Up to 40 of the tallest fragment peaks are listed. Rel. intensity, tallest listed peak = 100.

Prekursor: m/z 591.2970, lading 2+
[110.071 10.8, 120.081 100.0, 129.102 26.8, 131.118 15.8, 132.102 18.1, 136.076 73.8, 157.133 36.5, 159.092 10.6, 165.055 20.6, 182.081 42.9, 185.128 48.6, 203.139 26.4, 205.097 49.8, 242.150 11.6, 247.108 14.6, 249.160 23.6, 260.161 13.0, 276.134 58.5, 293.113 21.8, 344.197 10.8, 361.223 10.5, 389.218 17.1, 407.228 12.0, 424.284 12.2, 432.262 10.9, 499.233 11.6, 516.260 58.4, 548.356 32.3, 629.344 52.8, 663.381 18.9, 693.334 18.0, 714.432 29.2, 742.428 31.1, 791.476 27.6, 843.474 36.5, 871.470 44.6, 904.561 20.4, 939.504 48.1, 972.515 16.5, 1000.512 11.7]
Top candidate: RMIDLLEEY
P(correct): 0.99
Modifications: none | Molecular formula: C52H84N12O17S | Calculated monoisotopic mass: 1180.5798 Da | Mass error: -0.3 ppm | Intensity explained: 37% | Backbone bonds with an ion: 5 of 8 | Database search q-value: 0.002 | Species: Homo sapiens | Order not fixed by the main ion series: R1-D4
Ion assignments:
Imm-Y 136.076
y1 182.081
y2-H2O 293.113
b4-NH3 499.233
b4 516.260
b5 629.344
a6 714.432
b6 742.428
a7 843.474
b7 871.470
a8 972.515
b8 1000.512

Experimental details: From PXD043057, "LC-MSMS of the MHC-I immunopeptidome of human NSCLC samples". Source species: Homo sapiens. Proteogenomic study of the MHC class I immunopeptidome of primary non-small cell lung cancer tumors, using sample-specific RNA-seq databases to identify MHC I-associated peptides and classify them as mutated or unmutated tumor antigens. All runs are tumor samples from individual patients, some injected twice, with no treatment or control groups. Sample conditions: material: lung tumor tissue; clinical group: non-small cell lung carcinoma; extract: MHC class I immunoprecipitation (W6/32), eluted peptides. Was there a digestion step? No, the peptides were measured without protease treatment. Measurements were performed with orbitrap as the instrument.